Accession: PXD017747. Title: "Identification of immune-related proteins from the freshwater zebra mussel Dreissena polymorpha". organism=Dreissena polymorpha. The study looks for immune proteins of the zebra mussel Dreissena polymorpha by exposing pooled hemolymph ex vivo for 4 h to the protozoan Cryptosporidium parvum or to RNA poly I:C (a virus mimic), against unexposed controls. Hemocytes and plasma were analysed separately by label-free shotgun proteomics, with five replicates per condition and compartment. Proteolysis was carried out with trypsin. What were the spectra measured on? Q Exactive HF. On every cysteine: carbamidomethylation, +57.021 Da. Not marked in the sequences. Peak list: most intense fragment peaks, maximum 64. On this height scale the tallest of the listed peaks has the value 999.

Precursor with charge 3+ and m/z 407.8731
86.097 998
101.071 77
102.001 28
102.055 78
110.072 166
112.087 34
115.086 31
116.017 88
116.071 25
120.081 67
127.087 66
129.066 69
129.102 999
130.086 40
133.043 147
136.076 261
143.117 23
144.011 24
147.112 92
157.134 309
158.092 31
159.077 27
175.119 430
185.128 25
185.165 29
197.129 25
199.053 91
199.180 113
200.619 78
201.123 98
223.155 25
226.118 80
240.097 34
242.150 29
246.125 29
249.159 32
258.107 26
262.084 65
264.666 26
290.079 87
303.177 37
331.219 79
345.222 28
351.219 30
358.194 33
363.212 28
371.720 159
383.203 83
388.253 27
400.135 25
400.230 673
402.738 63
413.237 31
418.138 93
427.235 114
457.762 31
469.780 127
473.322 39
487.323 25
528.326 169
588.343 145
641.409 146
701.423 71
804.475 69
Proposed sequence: CEQYLKPQR, probability 99%
Error: +0.2 ppm | Intensity explained: 52% | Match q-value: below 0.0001 | Protein: Coatomer WD associated region domain-containing protein (DPMN_161814, A0A9D4END0) | Precursor neutral mass: 1220.597 Da | Residues whose order the peaks leave open: C1-E2
Marked peaks:
86.097 998 immonium L/I
101.071 77 immonium Q
102.001 28 unknown
102.055 78 immonium E
110.072 166 unknown
112.087 34 immonium R-NH3
115.086 31 unknown
116.017 88 unknown
116.071 25 unknown
120.081 67 unknown
127.087 66 unknown
129.066 69 unknown
129.102 999 unknown
130.086 40 unknown
133.043 147 a1
136.076 261 immonium Y
143.117 23 unknown
144.011 24 unknown
147.112 92 unknown
157.134 309 unknown
158.092 31 y1-NH3
159.077 27 unknown
175.119 430 y1
185.128 25 unknown
185.165 29 unknown
197.129 25 unknown
199.053 91 unknown
199.180 113 unknown
200.619 78 y3 2+
201.123 98 unknown
223.155 25 unknown
226.118 80 internal PQ
240.097 34 internal EQ-H2O
242.150 29 unknown
246.125 29 unknown
249.159 32 unknown
258.107 26 internal EQ
262.084 65 a2
264.666 26 y4 2+
290.079 87 b2
303.177 37 y2
331.219 79 unknown
345.222 28 unknown
351.219 30 unknown
358.194 33 unknown
363.212 28 unknown
371.720 159 unknown
383.203 83 y3-NH3
388.253 27 unknown
400.135 25 unknown
400.230 673 y3
402.738 63 y6 2+
413.237 31 unknown
418.138 93 b3
427.235 114 unknown
457.762 31 unknown
469.780 127 unknown
473.322 39 unknown
487.323 25 unknown
528.326 169 y4
588.343 145 unknown
641.409 146 y5
701.423 71 unknown
804.475 69 y6